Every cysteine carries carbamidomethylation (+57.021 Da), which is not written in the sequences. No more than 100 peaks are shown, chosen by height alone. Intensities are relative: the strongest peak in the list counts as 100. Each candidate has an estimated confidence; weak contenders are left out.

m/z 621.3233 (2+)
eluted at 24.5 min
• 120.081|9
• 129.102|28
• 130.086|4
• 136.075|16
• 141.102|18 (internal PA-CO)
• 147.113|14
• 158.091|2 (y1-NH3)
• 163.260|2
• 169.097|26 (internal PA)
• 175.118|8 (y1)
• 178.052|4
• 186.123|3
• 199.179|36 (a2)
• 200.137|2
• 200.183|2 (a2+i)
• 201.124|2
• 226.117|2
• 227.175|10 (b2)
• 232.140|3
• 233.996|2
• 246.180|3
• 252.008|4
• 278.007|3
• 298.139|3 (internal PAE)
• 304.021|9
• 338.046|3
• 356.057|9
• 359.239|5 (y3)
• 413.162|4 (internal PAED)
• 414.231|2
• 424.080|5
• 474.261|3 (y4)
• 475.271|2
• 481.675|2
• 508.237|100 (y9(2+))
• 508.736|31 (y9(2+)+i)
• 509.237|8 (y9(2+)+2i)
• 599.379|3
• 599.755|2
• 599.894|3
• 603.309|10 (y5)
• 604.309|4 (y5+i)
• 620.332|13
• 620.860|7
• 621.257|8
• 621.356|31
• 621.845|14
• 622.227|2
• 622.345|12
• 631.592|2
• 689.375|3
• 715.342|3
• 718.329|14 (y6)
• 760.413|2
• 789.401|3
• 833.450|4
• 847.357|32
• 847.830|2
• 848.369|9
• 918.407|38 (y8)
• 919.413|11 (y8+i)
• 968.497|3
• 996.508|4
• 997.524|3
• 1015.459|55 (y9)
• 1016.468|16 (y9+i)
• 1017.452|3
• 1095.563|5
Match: LIPAEDEDIAR (99%)
PTMs: none; Theoretical neutral mass: 1240.6299 Da; Precursor mass error: +1.7 ppm; Share of listed intensity explained: 57%; Backbone bonds with an ion: 7 of 10; Source protein: Dihydrolipoyl dehydrogenase (acoL, O34324); Protein's organism: Bacillus subtilis

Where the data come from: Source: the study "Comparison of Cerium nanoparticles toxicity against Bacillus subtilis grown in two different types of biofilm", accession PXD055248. The sample under study is from Bacillus subtilis. Sample details: strain: NCIB3610. The proteins underwent trypsin digestion. Acquired on Q Exactive.